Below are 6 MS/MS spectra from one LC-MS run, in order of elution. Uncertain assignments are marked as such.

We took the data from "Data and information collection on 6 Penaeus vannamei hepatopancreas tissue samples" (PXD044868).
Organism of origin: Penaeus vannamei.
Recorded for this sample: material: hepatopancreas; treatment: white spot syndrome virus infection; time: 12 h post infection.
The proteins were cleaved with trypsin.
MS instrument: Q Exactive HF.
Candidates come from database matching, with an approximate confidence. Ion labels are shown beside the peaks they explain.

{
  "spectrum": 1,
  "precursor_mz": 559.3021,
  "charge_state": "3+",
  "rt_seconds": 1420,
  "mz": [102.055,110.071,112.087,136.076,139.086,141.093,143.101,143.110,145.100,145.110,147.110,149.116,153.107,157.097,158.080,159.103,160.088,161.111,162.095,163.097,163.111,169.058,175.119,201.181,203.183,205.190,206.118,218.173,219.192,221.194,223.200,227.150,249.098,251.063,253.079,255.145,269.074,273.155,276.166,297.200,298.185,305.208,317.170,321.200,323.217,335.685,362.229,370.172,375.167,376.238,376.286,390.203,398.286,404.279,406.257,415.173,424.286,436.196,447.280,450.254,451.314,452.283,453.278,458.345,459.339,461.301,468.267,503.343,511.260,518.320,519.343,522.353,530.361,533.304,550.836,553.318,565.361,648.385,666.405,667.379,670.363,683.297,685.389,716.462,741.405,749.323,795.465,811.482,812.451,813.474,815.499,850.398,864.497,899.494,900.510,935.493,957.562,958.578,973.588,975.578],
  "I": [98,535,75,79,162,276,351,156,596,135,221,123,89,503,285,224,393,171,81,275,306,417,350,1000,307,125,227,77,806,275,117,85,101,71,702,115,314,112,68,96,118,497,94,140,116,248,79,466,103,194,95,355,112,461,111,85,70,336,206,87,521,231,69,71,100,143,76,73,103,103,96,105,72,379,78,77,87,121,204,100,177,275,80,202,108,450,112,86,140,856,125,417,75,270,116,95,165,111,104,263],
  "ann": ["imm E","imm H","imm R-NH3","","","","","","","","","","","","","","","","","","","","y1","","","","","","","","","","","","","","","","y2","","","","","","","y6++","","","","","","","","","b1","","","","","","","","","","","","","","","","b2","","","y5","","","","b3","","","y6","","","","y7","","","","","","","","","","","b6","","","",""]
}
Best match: (itraq8)-TIESEAAHGTVTR (45%); or (itraq8)-TLESEAAHGTVTR (45%)

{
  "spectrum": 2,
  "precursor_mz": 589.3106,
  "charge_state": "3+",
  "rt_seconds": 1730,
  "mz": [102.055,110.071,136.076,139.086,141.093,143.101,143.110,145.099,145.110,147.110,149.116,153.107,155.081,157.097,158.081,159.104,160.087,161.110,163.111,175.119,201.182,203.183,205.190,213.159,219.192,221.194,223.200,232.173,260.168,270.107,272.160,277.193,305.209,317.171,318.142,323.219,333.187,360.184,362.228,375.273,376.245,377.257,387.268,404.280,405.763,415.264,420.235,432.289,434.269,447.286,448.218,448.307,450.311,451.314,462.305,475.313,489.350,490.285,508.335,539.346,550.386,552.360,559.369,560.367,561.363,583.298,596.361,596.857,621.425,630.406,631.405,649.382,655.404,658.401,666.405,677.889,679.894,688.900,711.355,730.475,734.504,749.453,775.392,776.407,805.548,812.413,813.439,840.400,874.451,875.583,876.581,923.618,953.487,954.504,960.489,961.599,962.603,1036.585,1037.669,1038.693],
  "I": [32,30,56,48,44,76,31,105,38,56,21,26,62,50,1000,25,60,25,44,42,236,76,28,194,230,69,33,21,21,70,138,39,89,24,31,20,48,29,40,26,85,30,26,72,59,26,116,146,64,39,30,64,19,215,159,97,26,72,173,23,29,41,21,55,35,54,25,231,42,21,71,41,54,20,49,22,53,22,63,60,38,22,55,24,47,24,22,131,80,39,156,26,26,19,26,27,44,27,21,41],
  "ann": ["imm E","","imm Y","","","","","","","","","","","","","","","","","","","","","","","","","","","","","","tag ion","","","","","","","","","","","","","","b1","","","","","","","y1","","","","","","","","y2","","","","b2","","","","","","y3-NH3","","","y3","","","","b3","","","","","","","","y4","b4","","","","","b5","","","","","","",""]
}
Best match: (itraq8)-DYQELM(ox)NTK(itraq8) (90%)

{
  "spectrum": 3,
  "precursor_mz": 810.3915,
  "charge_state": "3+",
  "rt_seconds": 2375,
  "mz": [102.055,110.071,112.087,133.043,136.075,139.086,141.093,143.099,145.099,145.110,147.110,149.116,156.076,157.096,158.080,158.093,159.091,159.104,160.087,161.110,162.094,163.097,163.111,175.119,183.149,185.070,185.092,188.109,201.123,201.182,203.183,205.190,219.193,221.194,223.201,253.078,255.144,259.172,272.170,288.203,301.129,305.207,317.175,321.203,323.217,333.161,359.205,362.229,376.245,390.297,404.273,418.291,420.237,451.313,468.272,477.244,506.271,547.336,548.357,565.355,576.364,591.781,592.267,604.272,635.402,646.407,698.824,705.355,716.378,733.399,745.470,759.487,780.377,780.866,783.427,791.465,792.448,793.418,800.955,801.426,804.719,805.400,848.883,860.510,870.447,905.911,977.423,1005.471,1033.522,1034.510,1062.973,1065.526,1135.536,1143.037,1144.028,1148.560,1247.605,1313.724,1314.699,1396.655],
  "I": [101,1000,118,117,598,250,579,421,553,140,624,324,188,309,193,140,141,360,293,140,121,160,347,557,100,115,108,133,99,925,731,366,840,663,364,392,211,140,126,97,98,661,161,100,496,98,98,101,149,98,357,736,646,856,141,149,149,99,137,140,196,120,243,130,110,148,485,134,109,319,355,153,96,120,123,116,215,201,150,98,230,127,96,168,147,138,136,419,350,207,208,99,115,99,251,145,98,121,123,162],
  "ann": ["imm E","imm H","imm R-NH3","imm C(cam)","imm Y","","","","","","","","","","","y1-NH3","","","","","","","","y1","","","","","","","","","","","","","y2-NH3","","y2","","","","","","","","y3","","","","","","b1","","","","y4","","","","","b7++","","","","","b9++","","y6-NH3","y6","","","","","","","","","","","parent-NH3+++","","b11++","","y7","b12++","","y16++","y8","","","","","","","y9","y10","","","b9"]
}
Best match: (itraq8)-DGRPYC(cam)EVDYHNLFSPR (99%)

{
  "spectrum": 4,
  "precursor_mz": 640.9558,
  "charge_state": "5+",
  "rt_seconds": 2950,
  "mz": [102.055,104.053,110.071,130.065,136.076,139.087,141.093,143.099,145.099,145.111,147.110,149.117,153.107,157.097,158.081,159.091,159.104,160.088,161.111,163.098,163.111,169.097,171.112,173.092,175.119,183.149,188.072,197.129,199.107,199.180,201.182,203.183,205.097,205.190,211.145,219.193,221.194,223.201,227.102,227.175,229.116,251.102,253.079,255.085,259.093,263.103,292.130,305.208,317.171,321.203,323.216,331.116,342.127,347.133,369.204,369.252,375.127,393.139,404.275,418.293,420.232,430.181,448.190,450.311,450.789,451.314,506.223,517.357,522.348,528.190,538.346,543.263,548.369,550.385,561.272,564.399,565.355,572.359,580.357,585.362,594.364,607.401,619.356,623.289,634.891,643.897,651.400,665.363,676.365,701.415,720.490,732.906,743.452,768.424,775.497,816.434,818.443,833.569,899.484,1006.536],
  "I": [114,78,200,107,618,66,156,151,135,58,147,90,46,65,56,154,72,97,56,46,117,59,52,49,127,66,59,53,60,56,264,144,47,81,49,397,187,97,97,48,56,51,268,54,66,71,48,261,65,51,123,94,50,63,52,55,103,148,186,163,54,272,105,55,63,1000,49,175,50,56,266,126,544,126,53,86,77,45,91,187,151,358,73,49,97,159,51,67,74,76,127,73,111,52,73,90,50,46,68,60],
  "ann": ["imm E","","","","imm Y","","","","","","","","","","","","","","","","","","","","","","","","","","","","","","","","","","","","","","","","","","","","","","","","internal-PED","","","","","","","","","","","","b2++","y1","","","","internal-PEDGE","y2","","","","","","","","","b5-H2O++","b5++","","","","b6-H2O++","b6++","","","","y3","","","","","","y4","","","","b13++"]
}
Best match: (itraq8)-K(itraq8)YSVTVPTPEDGEILFDYSK(itraq8) (90%)

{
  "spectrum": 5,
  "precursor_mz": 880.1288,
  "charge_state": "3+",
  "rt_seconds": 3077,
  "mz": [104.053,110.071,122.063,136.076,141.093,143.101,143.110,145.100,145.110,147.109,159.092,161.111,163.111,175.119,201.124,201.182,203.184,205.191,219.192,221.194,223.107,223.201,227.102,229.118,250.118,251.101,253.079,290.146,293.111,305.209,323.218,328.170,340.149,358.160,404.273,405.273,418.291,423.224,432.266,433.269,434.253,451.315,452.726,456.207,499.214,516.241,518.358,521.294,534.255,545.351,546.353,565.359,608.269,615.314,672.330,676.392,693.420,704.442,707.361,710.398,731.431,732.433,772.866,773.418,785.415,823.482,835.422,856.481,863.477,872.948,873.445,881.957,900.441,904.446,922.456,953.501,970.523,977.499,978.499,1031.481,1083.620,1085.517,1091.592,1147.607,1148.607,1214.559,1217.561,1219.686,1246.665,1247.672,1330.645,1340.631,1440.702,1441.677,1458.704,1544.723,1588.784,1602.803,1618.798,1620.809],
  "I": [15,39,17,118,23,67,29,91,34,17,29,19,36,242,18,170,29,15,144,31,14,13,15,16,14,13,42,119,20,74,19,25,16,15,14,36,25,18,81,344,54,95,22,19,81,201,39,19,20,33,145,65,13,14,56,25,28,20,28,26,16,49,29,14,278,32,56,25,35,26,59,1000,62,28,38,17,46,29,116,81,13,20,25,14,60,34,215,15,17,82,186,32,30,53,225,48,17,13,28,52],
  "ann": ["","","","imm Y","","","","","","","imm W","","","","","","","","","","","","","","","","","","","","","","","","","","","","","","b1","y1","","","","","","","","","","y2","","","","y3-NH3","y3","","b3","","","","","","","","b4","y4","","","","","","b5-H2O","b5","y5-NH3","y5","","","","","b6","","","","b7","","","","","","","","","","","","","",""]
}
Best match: (itraq8)-ESWQSYELDLINYQNK(itraq8) (90%)

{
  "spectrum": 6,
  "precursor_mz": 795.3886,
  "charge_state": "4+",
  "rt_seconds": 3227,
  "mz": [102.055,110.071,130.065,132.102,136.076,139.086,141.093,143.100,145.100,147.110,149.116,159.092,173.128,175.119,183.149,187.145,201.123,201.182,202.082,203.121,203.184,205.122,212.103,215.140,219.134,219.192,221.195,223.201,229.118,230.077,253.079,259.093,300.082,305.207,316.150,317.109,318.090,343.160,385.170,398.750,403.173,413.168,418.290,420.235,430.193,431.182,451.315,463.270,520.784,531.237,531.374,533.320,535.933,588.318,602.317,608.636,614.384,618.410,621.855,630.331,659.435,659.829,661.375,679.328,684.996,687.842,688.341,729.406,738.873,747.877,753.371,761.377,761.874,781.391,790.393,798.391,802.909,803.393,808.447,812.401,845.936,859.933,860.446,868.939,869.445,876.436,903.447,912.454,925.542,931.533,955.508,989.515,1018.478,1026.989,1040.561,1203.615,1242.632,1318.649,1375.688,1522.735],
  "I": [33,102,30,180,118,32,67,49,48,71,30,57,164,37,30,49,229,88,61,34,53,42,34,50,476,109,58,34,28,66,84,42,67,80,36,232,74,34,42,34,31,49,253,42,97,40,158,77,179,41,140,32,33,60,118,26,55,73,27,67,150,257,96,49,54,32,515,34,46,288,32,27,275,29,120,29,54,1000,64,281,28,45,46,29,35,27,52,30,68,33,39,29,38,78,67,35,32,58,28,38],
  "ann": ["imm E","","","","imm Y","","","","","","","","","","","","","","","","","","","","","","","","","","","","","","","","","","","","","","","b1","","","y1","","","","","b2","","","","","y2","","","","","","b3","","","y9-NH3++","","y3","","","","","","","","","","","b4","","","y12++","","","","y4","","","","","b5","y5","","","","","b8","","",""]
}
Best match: (itraq8)-DLQFFTGESMDPDGM(ox)VVLM(ox)DYK(itraq8) (45%); or (itraq8)-DLQFFTGESM(ox)DPDGMVVLM(ox)DYK(itraq8) (40%); or (itraq8)-DLQFFTGESM(ox)DPDGM(ox)VVLMDYK(itraq8) (5%)